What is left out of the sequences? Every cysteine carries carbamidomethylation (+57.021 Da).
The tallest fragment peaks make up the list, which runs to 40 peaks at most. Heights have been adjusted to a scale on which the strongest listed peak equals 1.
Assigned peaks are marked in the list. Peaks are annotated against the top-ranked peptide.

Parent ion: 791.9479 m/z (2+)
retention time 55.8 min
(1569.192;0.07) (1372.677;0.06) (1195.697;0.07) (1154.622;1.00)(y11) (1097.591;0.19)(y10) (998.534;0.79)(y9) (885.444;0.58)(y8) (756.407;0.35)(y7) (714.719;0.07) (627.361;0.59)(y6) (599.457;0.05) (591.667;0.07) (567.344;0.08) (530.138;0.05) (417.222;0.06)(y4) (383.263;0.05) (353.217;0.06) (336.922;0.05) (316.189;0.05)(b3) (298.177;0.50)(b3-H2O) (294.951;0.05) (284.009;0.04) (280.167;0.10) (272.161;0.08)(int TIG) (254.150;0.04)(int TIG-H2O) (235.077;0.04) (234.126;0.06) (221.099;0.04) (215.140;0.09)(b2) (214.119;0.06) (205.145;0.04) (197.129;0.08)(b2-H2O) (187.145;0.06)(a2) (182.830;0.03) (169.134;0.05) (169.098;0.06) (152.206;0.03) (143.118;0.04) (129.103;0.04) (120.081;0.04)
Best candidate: LTTIGVLEEPLGNAR
Certainty: very strong
Calculated mass: 1581.8726 Da
Precursor mass error: +5.4 ppm
Intensity explained: 76%
Source protein: Serine/threonine-protein phosphatase 6 regulatory subunit 2 (PPP6R2, O75170)
Taxon: Homo sapiens
Precursor neutral mass: 1581.881 Da
Stretches of unproven order: L1-T2, P10-L11, G12-R15

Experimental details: The material is from Homo sapiens. Fragmentation: HCD.